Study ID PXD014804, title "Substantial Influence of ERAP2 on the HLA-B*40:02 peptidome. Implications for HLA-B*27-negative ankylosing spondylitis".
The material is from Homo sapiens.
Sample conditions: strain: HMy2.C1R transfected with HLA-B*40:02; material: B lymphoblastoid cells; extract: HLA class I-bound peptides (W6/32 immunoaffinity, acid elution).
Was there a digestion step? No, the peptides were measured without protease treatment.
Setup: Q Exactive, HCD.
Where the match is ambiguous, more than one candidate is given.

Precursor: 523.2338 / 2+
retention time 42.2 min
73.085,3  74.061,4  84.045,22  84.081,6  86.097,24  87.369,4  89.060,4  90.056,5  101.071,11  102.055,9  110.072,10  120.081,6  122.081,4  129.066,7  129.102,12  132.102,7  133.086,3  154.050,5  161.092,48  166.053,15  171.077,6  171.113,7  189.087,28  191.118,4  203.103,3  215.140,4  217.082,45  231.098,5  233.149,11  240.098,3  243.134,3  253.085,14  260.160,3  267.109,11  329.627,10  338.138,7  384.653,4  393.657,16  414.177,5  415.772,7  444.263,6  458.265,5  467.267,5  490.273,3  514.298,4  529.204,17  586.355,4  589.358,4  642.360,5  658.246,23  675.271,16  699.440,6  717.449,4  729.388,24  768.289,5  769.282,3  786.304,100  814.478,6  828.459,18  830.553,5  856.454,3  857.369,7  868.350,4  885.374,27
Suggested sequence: HEFDEQVAA (prob. 0.99)
Calculated mass: 1044.4512 Da | Error: +1.7 ppm | Intensity explained: 49% | Bond coverage: 7 of 8 | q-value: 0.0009 | Organism: Homo sapiens | Order taken from the database: H1-E2
Explained peaks:
73.085,3[?]  74.061,4[?]  84.045,22[immonium E-H2O]  84.081,6[?]  86.097,24[?]  87.369,4[?]  89.060,4[?]  90.056,5[y1]  101.071,11[immonium Q]  102.055,9[immonium E]  110.072,10[immonium H]  120.081,6[immonium F]  122.081,4[?]  129.066,7[?]  129.102,12[?]  132.102,7[?]  133.086,3[?]  154.050,5[?]  161.092,48[y2]  166.053,15[?]  171.077,6[?]  171.113,7[int. VA]  189.087,28[?]  191.118,4[?]  203.103,3[?]  215.140,4[?]  217.082,45[?]  231.098,5[?]  233.149,11[?]  240.098,3[?]  243.134,3[?]  253.085,14[?]  260.160,3[y3]  267.109,11[b2]  329.627,10[b5(2+)]  338.138,7[?]  384.653,4[b6-H2O(2+)]  393.657,16[b6(2+)]  414.177,5[b3]  415.772,7[?]  444.263,6[?]  458.265,5[?]  467.267,5[?]  490.273,3[?]  514.298,4[?]  529.204,17[b4]  586.355,4[?]  589.358,4[?]  642.360,5[?]  658.246,23[b5]  675.271,16[?]  699.440,6[?]  717.449,4[?]  729.388,24[?]  768.289,5[b6-H2O]  769.282,3[b6-NH3]  786.304,100[b6]  814.478,6[?]  828.459,18[?]  830.553,5[?]  856.454,3[?]  857.369,7[?]  868.350,4[b7-NH3]  885.374,27[b7]